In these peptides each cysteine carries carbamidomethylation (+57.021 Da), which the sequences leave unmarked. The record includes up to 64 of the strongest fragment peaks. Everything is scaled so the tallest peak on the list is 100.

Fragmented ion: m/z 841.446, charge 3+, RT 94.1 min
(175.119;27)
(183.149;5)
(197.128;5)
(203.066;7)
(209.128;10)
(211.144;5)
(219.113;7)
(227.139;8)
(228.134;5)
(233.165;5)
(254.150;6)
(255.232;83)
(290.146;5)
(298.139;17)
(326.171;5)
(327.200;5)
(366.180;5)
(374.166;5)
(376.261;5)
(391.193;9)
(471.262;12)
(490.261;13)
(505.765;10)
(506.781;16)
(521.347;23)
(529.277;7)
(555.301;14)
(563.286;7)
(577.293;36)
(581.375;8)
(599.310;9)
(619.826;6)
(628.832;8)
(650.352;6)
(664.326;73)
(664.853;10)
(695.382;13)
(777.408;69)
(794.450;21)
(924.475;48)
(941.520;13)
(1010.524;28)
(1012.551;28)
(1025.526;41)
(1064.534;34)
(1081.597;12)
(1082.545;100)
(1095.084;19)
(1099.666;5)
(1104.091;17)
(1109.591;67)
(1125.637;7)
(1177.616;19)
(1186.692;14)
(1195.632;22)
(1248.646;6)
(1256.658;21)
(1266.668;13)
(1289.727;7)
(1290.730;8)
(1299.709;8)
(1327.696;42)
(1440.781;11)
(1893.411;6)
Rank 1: DSIPEVRAAAVFALGTFISSVTDR (confidence 99%)
Modified residues: none
Formula: C112H180N30O36
Theoretical neutral mass: 2521.3177 Da
Explained intensity: 70%
Neutral mass: 2521.316 Da
Matched peaks:
y(1)	175.119
int. IP-CO	183.149
b(2)	203.066
int. IP	211.144
int. FA	219.113
y(2)	290.146
b(3)-H2O	298.139
int. PEV	326.171
y(3)-NH3	374.166
y(3)	391.193
y(4)	490.261
b(10)++	505.765
b(11)++	555.301
y(5)	577.293
b(12)-H2O++	619.826
b(12)++	628.832
y(6)	664.326
y(7)	777.408
y(8)	924.475
b(10)	1010.524
y(9)	1025.526
y(10)-H2O	1064.534
a(11)	1081.597
y(10)	1082.545
y(21)-H2O++	1095.084
y(21)++	1104.091
b(11)	1109.591
y(11)-H2O	1177.616
y(11)	1195.632
y(12)-H2O	1248.646
b(12)	1256.658
y(12)	1266.668
a(13)	1299.709
b(13)	1327.696
b(14)	1440.781

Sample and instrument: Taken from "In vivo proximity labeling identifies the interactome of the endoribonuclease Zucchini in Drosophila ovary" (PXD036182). In terms of species, the sample is from Drosophila melanogaster. Protease for the digest: trypsin. Instrument used: Orbitrap Eclipse. Fragmentation used: HCD.